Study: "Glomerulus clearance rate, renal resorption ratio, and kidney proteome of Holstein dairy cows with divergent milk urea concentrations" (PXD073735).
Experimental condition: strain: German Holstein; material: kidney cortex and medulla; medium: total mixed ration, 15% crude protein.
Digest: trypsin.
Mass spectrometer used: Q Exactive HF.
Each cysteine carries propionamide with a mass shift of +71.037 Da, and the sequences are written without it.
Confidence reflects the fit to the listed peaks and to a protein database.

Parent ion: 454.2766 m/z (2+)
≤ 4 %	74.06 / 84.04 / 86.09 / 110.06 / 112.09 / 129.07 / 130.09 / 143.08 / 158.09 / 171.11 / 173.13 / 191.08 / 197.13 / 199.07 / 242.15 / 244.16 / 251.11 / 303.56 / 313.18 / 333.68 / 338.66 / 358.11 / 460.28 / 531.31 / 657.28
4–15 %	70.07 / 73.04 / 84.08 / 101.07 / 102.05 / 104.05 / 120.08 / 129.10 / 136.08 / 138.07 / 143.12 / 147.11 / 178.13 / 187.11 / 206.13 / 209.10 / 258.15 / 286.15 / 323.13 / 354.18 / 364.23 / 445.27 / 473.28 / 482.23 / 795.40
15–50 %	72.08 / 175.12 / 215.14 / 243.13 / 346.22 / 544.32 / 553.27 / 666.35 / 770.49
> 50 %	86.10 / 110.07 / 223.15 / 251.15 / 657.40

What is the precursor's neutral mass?
The m/z less the proton mass (1.00728), all multiplied by 2, is 906.539 Da.

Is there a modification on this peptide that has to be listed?
The answer is no.

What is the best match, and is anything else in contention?
  HLLAGIQR [secure, 99%]

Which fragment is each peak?
Imm-Q-NH3 = 84.04, Imm-L/I = 86.10, Imm-Q = 101.07, Imm-H = 110.07, Imm-R-NH3 = 112.09, internal-AG = 129.07, internal-GI-CO = 143.12, y1-NH3 = 158.09, internal-GI = 171.11, y1 = 175.12, a2 = 223.15, internal-IQ = 242.15, b2 = 251.15, y2-NH3 = 286.15, b3-H2O = 346.22, b3 = 364.23, parent-H2O++ = 445.27, y4 = 473.28, y5 = 544.32, y6 = 657.40, y7 = 770.49

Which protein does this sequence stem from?
Cysteine sulfinic acid decarboxylase (CSAD, A0AAA9T8U5), residues 308 to 315.

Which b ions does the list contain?
b2 and b3.